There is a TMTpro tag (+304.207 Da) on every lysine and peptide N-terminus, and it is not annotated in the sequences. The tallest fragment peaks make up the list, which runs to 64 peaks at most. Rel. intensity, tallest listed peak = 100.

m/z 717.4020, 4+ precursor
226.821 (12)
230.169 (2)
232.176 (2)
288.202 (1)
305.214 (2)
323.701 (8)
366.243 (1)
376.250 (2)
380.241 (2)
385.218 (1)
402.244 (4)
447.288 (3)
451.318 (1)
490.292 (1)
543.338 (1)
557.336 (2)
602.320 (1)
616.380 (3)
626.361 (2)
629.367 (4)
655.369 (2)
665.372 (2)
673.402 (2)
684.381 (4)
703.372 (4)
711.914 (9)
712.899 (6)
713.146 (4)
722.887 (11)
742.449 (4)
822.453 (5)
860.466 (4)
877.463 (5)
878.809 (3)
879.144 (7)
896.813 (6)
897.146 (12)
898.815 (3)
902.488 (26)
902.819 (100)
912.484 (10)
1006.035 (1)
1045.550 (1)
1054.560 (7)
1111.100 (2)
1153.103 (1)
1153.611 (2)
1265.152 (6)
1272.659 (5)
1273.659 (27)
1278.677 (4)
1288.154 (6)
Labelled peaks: 288.20 = y2, 402.24 = y3, 602.32 = y5, 703.37 = y6, 711.91 = y10++, 877.46 = y13++, 1006.04 = y16++, 1054.56 = y17++, 1111.10 = y18++, 376.25 = b1, 490.29 = b3, 323.70 = b4++, 380.24 = b5++, 557.34 = b9++, 665.37 = b11++, 722.89 = b12++, 626.36 = b13+++, 655.37 = b14+++, 684.38 = b15+++, 822.45 = b19+++, 860.47 = b20+++, 385.22 = y3-NH3, 1045.55 = y17-H2O++, 629.37 = b4-NH3, 742.45 = b5-NH3, 712.90 = precursor-H2O++++, 713.15 = precursor-NH3++++, 305.21 = tag ion
Assignment: AGGRLPASVSEDKSSLTAENLR
Confidence in the match: confident, 99%
Also possible: none
PTMs: only the fixed ones
Theoretical neutral mass: 2865.5805 Da
Intensity explained: 29%
From protein: Type II secretion system protein GspG C-terminal domain-containing protein (Bd0224, Q6MR74)
Species: Bdellovibrio bacteriovorus
Stretches of unproven order: A7-V9, S10-E11, A18-E19, L21-R22

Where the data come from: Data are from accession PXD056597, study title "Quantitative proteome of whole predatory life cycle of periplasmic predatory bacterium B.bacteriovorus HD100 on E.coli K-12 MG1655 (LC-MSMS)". The sample material stems from Bdellovibrio bacteriovorus HD100. Recorded for this sample: strain: HD100 and K-12 MG1655; material: cell pellet; genotype: wild type; medium: Ca/HEPES buffer. Protein cleavage by trypsin. Spectra from Orbitrap Fusion Lumos.